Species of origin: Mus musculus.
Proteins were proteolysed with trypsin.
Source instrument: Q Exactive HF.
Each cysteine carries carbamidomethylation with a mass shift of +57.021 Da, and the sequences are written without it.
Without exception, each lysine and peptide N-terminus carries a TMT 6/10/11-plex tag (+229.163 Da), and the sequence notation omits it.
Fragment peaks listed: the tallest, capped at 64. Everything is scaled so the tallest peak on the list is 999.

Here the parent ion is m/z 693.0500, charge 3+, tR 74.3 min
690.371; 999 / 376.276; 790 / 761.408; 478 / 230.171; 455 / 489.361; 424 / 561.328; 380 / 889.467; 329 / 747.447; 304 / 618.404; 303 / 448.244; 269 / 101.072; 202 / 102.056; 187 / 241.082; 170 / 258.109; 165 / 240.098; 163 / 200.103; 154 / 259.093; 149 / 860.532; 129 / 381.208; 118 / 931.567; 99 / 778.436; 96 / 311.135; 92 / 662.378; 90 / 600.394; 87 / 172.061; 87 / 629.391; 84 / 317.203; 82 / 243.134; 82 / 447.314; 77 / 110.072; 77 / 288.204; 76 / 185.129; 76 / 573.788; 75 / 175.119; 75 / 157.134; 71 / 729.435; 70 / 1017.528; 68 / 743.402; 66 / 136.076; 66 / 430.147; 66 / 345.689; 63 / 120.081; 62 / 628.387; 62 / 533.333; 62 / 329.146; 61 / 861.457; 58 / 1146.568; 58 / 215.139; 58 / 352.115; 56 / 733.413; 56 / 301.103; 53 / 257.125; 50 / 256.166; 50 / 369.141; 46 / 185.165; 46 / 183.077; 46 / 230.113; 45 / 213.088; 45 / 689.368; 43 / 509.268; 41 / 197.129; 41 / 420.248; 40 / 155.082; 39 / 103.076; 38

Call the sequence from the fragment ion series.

The precursor has m/z 693.0500 and charge 3+, which gives a neutral mass of 2076.128 Da.

y series, read from the C-terminus, starting from water plus a proton (19.018):
y1 376.276: +357.258 = K(+229.16)
y2 489.361: +113.085 = L/I
y3 618.404: +129.043 = E
y4 747.447: +129.043 = E
y5 860.532: +113.085 = L/I
y6 931.567: +71.035 = A
From: last y ion; to: whole peptide (MH+); difference: 1145.57 = an unread stretch

Stepping through the b ions from the N-terminus, beginning from a proton (1.007):
b1 317.203: +316.196 = S with the terminal +229.16
b2 448.244: +131.041 = M
b3 561.328: +113.084 = L/I
b4 690.371: +129.043 = E
b5 761.408: +71.037 = A
b6 889.467: +128.059 = Q
b7 1017.528: +128.061 = Q
b8 1146.568: +129.040 = E

The match is the peptide SMLEAQQEALEELK. Its calculated mass is 2076.118 Da. These steps cannot tell L from I.

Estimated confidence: 0.99
Peak labels: imm Q at 101.072, imm E at 102.056, int. AL-CO at 157.134, int. AL at 185.129, int. AQ at 200.103, int. LE-CO at 215.139, int. QE-CO at 230.113, whole tag at 230.171, int. QE-H2O at 240.098, int. EE-H2O at 241.082, int. LE at 243.134, int. QQ at 257.125, int. QE at 258.109, int. EE at 259.093, int. EAQ-H2O at 311.135, b1 at 317.203, int. EAQ at 329.146, y1 at 376.276, a2 at 420.248, b2 at 448.244, y2 at 489.361, a3 at 533.333, b3 at 561.328, y3-H2O at 600.394, y3 at 618.404, a4 at 662.378, b4 at 690.371, y4-H2O at 729.435, a5 at 733.413, b5-H2O at 743.402, y4 at 747.447, b5 at 761.408, y5 at 860.532, b6 at 889.467, y6 at 931.567, b7 at 1017.528, b8 at 1146.568